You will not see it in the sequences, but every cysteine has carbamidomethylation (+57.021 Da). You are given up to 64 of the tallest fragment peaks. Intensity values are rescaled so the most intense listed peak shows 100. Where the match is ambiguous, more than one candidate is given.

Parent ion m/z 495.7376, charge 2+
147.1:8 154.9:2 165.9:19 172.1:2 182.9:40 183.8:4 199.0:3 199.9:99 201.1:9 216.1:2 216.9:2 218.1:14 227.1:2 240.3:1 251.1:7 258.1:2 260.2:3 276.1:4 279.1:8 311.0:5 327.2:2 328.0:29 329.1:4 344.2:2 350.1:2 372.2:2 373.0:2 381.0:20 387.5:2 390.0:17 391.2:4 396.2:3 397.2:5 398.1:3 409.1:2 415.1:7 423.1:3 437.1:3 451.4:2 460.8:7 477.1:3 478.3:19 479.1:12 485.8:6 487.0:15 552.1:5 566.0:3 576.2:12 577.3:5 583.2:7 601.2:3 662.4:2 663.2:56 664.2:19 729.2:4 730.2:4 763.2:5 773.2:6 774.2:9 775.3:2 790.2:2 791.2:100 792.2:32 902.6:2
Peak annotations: y1 147.1, y2 276.1, y3 390.0, y4 576.2, y5 663.2, y6 791.2, y6^2 396.2, b2 199.9, b3 328.0, b4 415.1, b5 601.2, y2-H2O 258.1, y3-NH3 373.0, y6-H2O 773.2, y6-NH3 774.2, b2-NH3 182.9, b3-NH3 311.0, b5-H2O 583.2, y4+i 577.3, y5+i 664.2, y6-NH3+i 775.3, y6+i 792.2
Top hit: AQQSWNEK
Probability: 0.99
PTMs: none | Elemental formula: C42H63N13O15 | Monoisotopic mass: 989.4567 Da | Precursor error: +4.0 ppm | Bond coverage: 6 of 7 | Protein: Transketolase 2 (tktB, P33570) | Observed mass: 989.461 Da

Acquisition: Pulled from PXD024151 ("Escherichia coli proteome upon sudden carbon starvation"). The origin of the sample is Escherichia coli. Sample conditions: material: cells. The sample was digested using trypsin. Instrument: LTQ Orbitrap Elite (fragmentation by CID). Fragment tolerance: 0.5 m/z.